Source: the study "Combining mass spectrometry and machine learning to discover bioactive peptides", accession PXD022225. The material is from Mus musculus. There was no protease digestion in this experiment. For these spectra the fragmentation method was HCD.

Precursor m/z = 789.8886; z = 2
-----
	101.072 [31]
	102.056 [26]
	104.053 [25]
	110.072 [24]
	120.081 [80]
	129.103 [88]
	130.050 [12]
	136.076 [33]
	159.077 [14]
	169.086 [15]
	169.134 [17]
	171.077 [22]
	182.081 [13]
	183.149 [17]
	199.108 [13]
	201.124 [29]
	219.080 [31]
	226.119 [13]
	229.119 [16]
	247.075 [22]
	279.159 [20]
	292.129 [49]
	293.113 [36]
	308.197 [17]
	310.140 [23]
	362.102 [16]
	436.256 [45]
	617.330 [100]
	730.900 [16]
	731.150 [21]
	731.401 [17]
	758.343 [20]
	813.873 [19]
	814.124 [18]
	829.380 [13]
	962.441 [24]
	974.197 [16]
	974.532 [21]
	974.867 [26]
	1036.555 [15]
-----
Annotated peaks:
mz,ion
182.081,y1 +Y
310.140,y2 +Q
617.330,y5 +PPI
962.441,b10
292.129,y2-H2O
293.113,y2-NH3
226.119,GPA internal
308.197,PPI internal
436.256,PPIQ internal
101.072,immonium Q
104.053,immonium M
120.081,immonium F
136.076,immonium Y
Best candidate: ALGM[+15.9949]NFSGPAPPIQY, possible